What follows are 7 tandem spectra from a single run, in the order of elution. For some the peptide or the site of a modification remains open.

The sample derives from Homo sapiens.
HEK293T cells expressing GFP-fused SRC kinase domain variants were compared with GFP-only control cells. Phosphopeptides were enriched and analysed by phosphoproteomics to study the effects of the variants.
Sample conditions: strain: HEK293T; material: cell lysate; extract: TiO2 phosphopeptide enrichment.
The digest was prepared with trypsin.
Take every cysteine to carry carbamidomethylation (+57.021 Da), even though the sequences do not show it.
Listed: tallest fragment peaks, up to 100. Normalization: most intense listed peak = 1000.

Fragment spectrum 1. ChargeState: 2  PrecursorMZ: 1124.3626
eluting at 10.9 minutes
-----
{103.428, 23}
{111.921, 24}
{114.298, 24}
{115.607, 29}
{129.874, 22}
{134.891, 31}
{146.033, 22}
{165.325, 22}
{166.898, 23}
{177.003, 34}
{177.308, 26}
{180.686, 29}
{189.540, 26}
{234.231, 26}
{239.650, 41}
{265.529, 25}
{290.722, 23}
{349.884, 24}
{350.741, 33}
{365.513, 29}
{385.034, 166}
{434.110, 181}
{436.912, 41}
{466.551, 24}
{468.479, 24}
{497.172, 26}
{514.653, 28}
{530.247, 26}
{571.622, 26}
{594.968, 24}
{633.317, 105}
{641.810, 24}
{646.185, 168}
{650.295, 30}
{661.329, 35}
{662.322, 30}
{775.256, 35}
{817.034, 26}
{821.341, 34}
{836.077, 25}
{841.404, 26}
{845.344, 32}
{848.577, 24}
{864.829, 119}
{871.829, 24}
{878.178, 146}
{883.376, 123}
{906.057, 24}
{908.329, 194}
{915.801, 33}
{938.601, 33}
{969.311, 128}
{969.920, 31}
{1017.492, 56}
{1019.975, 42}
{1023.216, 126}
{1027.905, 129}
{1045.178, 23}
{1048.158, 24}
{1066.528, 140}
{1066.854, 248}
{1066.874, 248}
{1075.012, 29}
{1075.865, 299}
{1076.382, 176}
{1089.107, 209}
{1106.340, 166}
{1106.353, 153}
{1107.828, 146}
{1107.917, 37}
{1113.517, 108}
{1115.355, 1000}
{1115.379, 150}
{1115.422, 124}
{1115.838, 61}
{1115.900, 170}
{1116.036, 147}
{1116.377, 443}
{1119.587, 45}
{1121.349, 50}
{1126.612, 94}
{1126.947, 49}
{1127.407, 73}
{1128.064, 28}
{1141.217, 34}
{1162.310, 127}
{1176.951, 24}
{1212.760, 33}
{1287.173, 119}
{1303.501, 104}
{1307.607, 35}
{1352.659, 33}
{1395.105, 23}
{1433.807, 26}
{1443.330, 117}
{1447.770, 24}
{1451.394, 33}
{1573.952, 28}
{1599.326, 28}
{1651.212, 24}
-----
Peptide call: unknown

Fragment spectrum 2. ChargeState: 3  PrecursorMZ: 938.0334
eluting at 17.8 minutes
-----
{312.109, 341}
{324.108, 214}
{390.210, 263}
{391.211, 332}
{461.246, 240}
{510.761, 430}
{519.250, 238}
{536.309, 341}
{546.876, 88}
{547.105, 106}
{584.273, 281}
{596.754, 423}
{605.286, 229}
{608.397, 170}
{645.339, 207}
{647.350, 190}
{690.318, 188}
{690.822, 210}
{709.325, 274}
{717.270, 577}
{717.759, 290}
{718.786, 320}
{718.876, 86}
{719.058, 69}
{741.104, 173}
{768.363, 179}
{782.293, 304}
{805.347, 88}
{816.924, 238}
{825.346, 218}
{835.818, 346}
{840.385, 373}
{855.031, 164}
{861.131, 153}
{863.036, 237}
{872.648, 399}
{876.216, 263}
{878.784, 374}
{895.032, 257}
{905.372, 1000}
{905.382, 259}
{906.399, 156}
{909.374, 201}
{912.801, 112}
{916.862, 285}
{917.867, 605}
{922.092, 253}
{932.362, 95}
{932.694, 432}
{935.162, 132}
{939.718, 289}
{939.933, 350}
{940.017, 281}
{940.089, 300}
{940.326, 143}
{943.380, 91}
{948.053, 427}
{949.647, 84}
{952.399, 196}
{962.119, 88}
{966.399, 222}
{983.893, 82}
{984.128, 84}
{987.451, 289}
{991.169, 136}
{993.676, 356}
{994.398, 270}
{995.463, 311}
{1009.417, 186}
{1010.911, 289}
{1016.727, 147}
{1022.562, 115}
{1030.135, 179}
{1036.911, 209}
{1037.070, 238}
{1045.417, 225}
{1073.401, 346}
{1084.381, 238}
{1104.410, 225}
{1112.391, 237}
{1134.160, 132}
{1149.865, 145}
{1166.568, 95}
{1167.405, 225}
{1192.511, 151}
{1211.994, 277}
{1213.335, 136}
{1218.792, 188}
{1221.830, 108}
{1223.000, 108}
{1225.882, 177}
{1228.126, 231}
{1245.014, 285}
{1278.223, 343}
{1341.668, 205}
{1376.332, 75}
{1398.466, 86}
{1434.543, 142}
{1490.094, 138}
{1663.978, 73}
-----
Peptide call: RS[Phospho]PALHGT[Phospho]PTAGCGS[Phospho]RGPS[Phospho]PSASQR
Match probability: 55%
Other contenders: RS[Phospho]PALHGT[Phospho]PT[Phospho]AGCGSRGPS[Phospho]PSASQR (confidence 5%)
The site of the modification is ambiguous.
Interpreted peaks (top candidate): 905.372 (precursor-H3PO4+++) | 782.293 (y14++) | 916.862 (y17++) | 1245.014 (y23++) | 390.210 (y3) | 461.246 (y4) | 1084.381 (b19++) | 605.286 (b5) | 1104.410 (y20++) | 1167.405 (b21-H2O++) | 966.399 (y9) | 324.108 (b2) | 645.339 (y6) | 909.374 (y8) | 932.362 (precursor-NH3+++)

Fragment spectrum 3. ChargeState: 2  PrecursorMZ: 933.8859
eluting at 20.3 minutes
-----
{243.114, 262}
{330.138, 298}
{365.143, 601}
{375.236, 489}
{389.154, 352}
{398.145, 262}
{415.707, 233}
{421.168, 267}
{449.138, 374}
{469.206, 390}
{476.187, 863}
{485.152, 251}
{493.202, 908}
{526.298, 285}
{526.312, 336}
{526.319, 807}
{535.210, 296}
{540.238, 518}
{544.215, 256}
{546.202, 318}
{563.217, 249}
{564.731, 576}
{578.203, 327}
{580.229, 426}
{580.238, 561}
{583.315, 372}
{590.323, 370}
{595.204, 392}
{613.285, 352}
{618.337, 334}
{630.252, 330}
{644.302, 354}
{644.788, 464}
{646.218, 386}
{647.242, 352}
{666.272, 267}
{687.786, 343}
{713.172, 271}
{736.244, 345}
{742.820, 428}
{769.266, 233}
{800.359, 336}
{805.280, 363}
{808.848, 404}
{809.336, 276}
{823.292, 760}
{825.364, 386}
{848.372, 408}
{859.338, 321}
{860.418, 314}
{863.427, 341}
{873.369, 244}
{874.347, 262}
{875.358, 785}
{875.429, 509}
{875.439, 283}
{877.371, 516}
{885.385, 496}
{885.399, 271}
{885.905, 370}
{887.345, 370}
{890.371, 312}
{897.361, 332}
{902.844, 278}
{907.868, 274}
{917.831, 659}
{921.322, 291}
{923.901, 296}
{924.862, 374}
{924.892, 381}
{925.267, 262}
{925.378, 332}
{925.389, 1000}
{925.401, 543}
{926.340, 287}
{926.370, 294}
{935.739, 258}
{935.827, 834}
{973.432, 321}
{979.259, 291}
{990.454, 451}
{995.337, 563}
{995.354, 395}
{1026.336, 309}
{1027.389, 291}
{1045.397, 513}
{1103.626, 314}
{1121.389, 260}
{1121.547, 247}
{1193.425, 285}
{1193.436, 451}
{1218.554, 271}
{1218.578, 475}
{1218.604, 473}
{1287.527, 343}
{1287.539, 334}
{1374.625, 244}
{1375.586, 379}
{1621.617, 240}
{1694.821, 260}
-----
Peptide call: SYNQSPY[Phospho]SNYGPPQGK
Match probability: 90%
Other contenders: SYNQSPYS[Phospho]NYGPPQGK (confidence 5%)
The site of the modification is ambiguous.
Modified residues: phosphorylation on Y7
Monoisotopic mass: 1865.7622 Da
Backbone bonds with an ion: 9 of 15
Order not shown by the fragments: P6-S8, P12-K16
Interpreted peaks (top candidate): 493.202 (b4) | 365.143 (b3) | 580.238 (b5) | 742.820 (y13-H2O++) | 808.848 (y14++) | 924.892 (precursor-H2O++) | 583.315 (y6) | 687.786 (y12++) | 1287.539 (y11) | 925.378 (precursor-NH3++) | 860.418 (y8) | 890.371 (y15++) | 526.298 (y5) | 1121.389 (b9) | 563.217 (b5-NH3)

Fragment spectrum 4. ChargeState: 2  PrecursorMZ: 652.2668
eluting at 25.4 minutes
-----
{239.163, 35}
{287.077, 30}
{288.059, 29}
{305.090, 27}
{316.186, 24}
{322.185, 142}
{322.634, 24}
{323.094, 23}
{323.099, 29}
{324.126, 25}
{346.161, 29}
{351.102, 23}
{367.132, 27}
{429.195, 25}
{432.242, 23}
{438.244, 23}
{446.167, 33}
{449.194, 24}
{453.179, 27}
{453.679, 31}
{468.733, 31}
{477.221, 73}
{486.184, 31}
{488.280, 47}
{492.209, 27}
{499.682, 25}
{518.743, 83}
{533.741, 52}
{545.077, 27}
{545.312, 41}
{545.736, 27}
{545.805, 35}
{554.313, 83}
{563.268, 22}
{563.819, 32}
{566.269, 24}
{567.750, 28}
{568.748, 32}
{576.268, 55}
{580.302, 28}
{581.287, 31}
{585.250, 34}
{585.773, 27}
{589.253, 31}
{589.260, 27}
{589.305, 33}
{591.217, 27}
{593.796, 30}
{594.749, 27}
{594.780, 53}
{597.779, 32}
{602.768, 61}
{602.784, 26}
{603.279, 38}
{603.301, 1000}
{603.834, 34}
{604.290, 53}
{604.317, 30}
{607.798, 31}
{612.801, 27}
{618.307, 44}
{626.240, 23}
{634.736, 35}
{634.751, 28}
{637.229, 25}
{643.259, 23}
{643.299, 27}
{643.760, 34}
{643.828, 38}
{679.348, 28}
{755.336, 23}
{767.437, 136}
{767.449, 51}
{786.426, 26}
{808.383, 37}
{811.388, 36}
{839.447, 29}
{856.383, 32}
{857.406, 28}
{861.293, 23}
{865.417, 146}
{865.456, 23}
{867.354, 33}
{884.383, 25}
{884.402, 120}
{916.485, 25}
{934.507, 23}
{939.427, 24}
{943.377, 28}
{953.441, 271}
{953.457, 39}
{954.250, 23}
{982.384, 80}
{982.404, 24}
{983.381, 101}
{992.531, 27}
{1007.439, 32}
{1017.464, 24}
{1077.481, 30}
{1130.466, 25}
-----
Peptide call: no confident match

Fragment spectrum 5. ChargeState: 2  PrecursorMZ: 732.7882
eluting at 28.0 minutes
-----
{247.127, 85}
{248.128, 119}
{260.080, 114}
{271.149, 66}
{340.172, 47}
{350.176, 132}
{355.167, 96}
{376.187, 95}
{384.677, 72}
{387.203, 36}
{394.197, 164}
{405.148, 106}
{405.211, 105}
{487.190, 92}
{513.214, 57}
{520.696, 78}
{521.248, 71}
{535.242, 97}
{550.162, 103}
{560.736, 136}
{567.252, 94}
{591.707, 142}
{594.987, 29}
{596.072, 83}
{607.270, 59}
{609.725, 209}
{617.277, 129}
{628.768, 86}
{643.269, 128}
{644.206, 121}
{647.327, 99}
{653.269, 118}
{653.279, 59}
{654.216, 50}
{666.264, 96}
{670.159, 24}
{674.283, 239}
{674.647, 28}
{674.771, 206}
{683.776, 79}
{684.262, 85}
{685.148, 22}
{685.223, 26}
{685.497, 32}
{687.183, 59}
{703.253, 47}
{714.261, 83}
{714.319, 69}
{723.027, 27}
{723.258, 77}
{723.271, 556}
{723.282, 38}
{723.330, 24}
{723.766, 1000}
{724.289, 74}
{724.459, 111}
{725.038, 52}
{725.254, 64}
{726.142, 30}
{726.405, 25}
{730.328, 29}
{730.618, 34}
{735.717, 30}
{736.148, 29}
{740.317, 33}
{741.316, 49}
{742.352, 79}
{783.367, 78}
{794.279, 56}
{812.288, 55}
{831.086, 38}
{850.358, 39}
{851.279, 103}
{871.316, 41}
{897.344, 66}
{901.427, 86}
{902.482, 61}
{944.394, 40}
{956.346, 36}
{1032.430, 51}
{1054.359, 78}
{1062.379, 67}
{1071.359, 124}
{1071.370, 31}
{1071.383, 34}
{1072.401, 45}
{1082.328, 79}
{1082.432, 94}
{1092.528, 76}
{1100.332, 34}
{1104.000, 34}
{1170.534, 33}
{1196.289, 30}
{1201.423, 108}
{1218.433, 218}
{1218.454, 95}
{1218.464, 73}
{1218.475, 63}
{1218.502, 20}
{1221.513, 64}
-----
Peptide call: RNS[Phospho]SEASSGDFLD
Match probability: 75%
Other contenders: RNSS[Phospho]EASSGDFLD (confidence 20%)
The site of the modification is ambiguous.
Interpreted peaks (top candidate): 723.766 (precursor-H2O++) | 1218.433 (b11) | 609.725 (b11++) | 394.197 (y3) | 560.736 (b11-H3PO4++) | 617.277 (b12-H3PO4++) | 1201.423 (b11-NH3) | 666.264 (b12++) | 376.187 (y3-H2O) | 247.127 (y2) | 1054.359 (b10-NH3) | 714.319 (b7-H3PO4) | 271.149 (b2) | 725.254 (b6) | 653.279 (y6) | 794.279 (b7-H2O) | 812.288 (b7) | 654.216 (b5) | 340.172 (b3-H3PO4) | 956.346 (b9) | 740.317 (y7) | 1071.370 (b10)

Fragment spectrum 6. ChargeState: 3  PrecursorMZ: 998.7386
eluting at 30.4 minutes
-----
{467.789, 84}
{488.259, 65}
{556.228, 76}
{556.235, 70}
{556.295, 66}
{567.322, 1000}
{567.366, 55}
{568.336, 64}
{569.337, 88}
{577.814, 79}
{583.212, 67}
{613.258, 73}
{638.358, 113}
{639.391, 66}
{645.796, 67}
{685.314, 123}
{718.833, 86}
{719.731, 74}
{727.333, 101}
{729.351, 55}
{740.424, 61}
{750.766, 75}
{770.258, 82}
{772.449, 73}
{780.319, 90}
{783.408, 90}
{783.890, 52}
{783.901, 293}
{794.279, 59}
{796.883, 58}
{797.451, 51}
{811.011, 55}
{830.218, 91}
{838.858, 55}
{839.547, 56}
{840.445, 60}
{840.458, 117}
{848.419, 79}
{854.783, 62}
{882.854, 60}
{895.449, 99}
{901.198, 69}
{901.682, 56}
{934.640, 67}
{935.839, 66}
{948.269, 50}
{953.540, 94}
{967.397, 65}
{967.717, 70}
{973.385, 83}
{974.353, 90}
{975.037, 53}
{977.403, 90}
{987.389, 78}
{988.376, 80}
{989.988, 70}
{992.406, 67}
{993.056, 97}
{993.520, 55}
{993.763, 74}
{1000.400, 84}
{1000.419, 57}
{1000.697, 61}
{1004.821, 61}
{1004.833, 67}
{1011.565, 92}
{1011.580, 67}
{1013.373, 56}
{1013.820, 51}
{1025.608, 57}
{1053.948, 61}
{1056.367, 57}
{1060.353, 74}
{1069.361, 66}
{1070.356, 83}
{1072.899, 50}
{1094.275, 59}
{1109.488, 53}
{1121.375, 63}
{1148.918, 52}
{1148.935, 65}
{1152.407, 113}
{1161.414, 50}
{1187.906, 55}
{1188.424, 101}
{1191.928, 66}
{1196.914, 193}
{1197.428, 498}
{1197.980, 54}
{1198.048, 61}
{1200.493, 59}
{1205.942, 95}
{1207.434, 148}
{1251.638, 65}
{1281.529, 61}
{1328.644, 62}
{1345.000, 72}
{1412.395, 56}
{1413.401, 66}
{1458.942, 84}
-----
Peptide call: M[Oxidation]CY[Phospho]QCESEDEPQADGSGLTTAPPTPR via the M+1 peak
Match probability: 20%
Other contenders: M[Oxidation]CYQCESEDEPQADGS[Phospho]GLTTAPPTPR via the M+1 peak (confidence 10%)
The site of the modification is ambiguous.
Interpreted peaks (top candidate): 567.322 (y5) | 840.458 (y8) | 638.358 (y6) | 953.540 (y9) | 783.408 (y16++) | 577.814 (y12++) | 992.406 (precursor-H2O+++) | 1251.638 (y13-H2O) | 993.520 (y10-NH3)

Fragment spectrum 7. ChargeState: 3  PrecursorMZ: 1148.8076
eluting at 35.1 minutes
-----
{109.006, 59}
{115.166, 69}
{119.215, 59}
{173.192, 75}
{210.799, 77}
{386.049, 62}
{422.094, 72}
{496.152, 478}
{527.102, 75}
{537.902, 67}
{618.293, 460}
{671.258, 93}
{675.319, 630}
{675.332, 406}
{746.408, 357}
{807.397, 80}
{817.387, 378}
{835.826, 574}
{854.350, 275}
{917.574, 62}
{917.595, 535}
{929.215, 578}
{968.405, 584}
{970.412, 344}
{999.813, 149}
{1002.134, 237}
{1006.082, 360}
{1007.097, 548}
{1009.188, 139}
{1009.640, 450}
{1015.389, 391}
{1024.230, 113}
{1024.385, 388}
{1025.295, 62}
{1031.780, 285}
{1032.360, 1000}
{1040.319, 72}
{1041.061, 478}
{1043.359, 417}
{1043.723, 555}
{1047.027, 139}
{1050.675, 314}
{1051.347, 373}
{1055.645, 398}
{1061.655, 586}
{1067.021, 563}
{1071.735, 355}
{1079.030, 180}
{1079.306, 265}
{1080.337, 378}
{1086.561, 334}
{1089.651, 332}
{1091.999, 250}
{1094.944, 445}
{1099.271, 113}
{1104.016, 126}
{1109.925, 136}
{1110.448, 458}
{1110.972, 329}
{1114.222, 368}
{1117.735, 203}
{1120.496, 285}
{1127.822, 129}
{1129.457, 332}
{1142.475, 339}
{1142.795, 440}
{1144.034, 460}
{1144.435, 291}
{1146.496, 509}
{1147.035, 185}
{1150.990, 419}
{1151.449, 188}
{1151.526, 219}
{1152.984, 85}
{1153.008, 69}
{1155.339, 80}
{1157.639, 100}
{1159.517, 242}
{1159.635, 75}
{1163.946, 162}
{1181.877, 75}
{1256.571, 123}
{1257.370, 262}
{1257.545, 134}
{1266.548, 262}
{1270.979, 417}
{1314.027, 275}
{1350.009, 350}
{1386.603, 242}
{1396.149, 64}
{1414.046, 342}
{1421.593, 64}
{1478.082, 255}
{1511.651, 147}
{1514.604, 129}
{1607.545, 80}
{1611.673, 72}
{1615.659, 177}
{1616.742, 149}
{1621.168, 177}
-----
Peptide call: RGS[Phospho]DASDFDLLETQSACSDTSESSAAGGQGNSR via the M+1 peak
Match probability: 45%
Other contenders: RGSDAS[Phospho]DFDLLETQSACSDTSESSAAGGQGNSR via the M+1 peak (confidence 25%)
The site of the modification is ambiguous.
Interpreted peaks (top candidate): 675.319 (y7) | 835.826 (y17++) | 496.152 (b4) | 618.293 (y6) | 1142.795 (precursor-NH3+++) | 817.387 (y9) | 1142.475 (precursor-H2O+++) | 1144.435 (b10) | 1120.496 (y12) | 1314.027 (b24++) | 1159.517 (b11-H3PO4) | 1386.603 (y27-H2O++) | 1615.659 (b14) | 1109.925 (b20-H2O++)